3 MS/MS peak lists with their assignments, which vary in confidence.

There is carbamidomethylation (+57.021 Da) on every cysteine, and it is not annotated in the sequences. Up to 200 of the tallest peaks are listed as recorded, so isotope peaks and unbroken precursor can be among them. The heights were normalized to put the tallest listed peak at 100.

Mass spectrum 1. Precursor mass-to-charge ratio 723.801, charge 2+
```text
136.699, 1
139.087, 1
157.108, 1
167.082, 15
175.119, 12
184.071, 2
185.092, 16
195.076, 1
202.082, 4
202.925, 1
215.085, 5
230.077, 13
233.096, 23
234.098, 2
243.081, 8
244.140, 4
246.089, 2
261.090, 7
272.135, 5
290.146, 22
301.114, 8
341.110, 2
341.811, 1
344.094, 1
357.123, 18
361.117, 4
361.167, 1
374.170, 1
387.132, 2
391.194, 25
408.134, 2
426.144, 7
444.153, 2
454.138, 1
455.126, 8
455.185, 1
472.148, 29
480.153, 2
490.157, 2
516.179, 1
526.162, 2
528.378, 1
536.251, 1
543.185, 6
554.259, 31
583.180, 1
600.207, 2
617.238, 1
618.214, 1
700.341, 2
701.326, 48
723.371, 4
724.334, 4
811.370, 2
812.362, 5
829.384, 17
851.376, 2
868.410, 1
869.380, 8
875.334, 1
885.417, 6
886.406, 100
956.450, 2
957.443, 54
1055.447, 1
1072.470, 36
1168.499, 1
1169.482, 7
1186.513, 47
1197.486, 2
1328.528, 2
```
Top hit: EMNDAGQFYTN(deam)R, probability 98%
PTMs: deamidation on N11
Calculated mass: 1445.5881 Da
Intensity explained: 84%
Backbone bonds with an ion: 10 of 11
Ions assigned:
y1 +R 175.119
y2 +N(deam) 290.146
y3 +T 391.194
y4 +Y 554.259
y5 +F 701.326
y6 +Q 829.384
y7 +G 886.406
y8 +A 957.443
y9 +D 1072.470
y10 +N 1186.513
b2 +EM 261.090
b4 +ND 490.157
b6 +AG 618.214
y1-H2O 157.108
y2-H2O 272.135
y3-NH3 374.170
y4-H2O 536.251
y6-H2O 811.370
y6-NH3 812.362
y7-NH3 869.380
y9-NH3 1055.447
y10-H2O 1168.499
y10-NH3 1169.482
b2-H2O 243.081
b3-H2O 357.123
b4-H2O 472.148
b5-H2O 543.185
b6-H2O 600.207
b8-H2O 875.334
a2 233.096
int ND-CO 202.082
int ND 230.077
int MN 246.089
int NDA 301.114
int MND 361.117
a2 M+1 234.098

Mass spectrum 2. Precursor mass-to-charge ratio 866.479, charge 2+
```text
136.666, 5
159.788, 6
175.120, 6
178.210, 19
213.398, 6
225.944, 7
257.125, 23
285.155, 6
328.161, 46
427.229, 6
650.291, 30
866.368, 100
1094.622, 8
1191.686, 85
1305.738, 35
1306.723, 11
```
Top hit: (carb)-VNAVNPGVIETGIHLR, probability 40%
Ions assigned:
y1 +R 175.120
y10 1094.622
y11 +P 1191.686
y12 +N 1305.738
b2 +(carb)-VN 257.125
b3 +A 328.161
b4 +V 427.229
int NAV 285.155

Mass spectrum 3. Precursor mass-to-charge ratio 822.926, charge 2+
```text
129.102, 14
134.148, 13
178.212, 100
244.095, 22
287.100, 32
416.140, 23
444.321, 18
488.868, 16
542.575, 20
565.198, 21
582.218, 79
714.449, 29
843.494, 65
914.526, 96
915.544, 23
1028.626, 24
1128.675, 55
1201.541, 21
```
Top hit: (carb)-ENETTLAEAQALAIK, probability 85%
PTMs: carbamylation on the N-terminus
Calculated mass: 1643.8366 Da
Intensity explained: 56%
Backbone bonds with an ion: 7 of 14
Ions assigned:
y4 444.321
y7 +AQA 714.449
y8 +E 843.494
y9 +A 914.526
y11 +TL 1128.675
b2 +(carb)-EN 287.100
b3 +E 416.140
b11 1201.541
y1-H2O 129.102
int NE 244.095

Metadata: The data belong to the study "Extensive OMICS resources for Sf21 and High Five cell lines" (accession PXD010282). The study covers Spodoptera frugiperda and Trichoplusia ni. The proteins had been digested by trypsin. Charge deconvolution was applied to those fragments whose charge was readable.